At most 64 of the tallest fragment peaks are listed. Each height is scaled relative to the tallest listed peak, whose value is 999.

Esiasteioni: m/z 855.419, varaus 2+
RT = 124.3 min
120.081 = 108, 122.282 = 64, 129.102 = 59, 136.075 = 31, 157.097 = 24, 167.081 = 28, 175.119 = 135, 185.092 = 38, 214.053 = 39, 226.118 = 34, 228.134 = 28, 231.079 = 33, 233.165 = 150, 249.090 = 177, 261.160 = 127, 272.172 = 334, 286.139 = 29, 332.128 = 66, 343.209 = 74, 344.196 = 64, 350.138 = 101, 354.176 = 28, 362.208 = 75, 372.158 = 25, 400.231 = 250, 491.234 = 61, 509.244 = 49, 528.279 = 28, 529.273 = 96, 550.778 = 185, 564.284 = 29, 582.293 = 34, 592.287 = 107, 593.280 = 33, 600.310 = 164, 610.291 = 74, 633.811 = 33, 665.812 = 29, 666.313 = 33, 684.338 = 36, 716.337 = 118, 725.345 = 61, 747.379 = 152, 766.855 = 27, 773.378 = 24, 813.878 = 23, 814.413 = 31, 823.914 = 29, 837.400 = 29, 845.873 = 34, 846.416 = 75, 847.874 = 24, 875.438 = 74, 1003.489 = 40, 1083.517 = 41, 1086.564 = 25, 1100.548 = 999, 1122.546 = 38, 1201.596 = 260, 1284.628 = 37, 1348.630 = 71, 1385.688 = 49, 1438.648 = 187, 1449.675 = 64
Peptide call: FLTM(+15.99)TPQQFAEGPAR, probability 0.99
Molecular formula: C76H116N20O23S
Calculated mass: 1708.8243 Da
Intensity explained: 75%
Source protein: LP10161p (Dmel\CG17068, Q9VR80)
Location: 337-351
Organism: Drosophila melanogaster
Order not fixed by the main ion series: F1-L2, P13-A14
Peak identities:
* 120.08 = imm(F)
* 175.12 = y1+
* 226.12 = int. PQ
* 231.08 = int. TM(+15.99)-H2O
* 233.17 = a2+
* 249.09 = int. TM(+15.99)
* 261.16 = b2+
* 332.13 = int. TM(+15.99)T-H2O
* 343.21 = y3+
* 344.20 = b3-H2O+
* 350.14 = int. TM(+15.99)T
* 354.18 = int. PQQ
* 362.21 = b3+
* 400.23 = y4+
* 491.23 = b4-H2O+
* 509.24 = b4+
* 529.27 = y5+
* 550.78 = y10++
* 582.29 = a5+
* 600.31 = y6+
* 610.29 = b5+
* 665.81 = y12-H2O++
* 666.31 = y12-NH3++
* 716.34 = y13-H2O++
* 725.35 = y13++
* 747.38 = y7+
* 773.38 = y14-NH3++
* 846.42 = parent-H2O++
* 875.44 = y8+
* 1003.49 = y9+
* 1083.52 = y10-NH3+
* 1100.55 = y10+
* 1201.60 = y11+
* 1284.63 = y12-CH4SO+
* 1348.63 = y12+
* 1385.69 = y13-CH4SO+
* 1449.68 = y13+

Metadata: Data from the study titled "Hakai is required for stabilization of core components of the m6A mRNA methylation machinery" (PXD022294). Sampled organism(s): Drosophila melanogaster. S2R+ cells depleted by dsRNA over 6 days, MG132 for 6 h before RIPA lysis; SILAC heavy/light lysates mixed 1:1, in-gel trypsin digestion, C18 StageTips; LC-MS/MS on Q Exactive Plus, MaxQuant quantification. The peptides result from digestion with trypsin. The fragmentation method was HCD, and the measurements were made on Q Exactive Plus.